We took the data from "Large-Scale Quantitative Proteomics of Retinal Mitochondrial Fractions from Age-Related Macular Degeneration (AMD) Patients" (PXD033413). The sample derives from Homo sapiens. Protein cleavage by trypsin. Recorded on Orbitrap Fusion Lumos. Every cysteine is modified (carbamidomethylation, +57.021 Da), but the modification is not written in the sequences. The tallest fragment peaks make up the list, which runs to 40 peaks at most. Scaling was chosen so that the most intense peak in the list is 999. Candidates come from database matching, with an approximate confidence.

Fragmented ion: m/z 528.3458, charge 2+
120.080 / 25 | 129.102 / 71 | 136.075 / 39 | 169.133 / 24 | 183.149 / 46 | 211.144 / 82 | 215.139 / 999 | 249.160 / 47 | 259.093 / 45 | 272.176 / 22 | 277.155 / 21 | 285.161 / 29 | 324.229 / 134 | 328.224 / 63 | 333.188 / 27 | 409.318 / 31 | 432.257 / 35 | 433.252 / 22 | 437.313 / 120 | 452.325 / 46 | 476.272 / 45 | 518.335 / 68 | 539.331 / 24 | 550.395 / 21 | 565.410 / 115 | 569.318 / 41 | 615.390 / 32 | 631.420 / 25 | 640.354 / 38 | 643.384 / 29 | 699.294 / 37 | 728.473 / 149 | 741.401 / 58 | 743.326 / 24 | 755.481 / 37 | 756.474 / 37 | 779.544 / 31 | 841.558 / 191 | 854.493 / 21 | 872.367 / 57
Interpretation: LYKPLILPV
Estimated probability: 95%
Modified residues: none
Theoretical neutral mass: 1054.6791 Da
Protein match: Mitochondrial inner membrane protein OXA1L (OXA1L, Q15070)
Observed mass: 1054.677 Da
Termini: one end was not made by the enzyme
Order not shown by the fragments: L1-Y2, K3-L5, P8-V9
Annotated peaks: {"y2": 215.139, "y3": 328.224, "y7": 779.544, "b2": 277.155, "b5": 615.390, "b6": 728.473, "b7": 841.558, "a2": 249.160, "int PL-CO": 183.149, "int PL": 211.144, "int PLI": 324.229, "int PLIL": 437.313, "int KPLI": 452.325, "imm. Y": 136.075}